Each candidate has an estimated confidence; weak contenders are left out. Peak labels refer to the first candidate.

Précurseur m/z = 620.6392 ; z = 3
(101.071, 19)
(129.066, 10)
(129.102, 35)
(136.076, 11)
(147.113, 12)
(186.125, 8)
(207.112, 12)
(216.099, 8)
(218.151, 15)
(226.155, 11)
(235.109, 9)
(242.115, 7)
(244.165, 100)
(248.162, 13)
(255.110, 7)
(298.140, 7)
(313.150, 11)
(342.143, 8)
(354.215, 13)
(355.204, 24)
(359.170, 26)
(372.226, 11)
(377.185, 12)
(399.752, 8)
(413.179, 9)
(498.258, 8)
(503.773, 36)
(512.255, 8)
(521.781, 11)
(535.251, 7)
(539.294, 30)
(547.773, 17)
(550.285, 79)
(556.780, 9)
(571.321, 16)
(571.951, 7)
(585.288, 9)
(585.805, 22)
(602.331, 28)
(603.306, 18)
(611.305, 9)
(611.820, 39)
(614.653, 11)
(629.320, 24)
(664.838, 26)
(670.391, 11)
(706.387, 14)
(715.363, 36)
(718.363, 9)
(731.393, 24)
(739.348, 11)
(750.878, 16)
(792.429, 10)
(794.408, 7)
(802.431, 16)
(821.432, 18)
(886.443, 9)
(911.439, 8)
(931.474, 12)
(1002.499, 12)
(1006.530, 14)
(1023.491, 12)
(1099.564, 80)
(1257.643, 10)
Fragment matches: {"147.113": "y_1 +K", "248.162": "y_2 +T", "731.393": "y_6", "802.431": "y_7 +A", "931.474": "y_8 +E", "1099.564": "y_10 +PA", "550.285": "y_10^2", "585.805": "y_11^2 +A", "1257.643": "y_12 +S", "629.320": "y_12^2", "664.838": "y_13^2 +A", "715.363": "y_14^2 +T", "750.878": "y_15^2 +A", "129.066": "b_2 +AG", "216.099": "b_3 +S", "129.102": "y_1-H2O", "255.110": "b_4-H2O", "342.143": "b_5-H2O", "413.179": "b_6-H2O", "101.071": "a_2", "298.140": "int. PAE", "585.288": "int. PKEET"}
First choice: AGSGSATASAPAEAPKEETK (0.95)
Modifications: none
Calculated mass: 1858.8908 Da
Intensity explained: 42%
Cleavages seen: 13 of 19
Residues the ladder does not order: A1-G2, G4-S5, P11-A12, P15-E18

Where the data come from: The study's record names Cellulophaga lytica and Pseudosulfitobacter pseudonitzschiae. Cells harvested from RMAR agar plates, lysed in SDS/DTT buffer by sonication, digested using protein aggregation capture on microparticles; nano-LC (nLC1000) Orbitrap Exploris 480 data-dependent MS/MS, label-free quantification with MaxQuant. Proteins were proteolysed with trypsin. The instrument in this experiment was Orbitrap Exploris 480; ions were fragmented by HCD.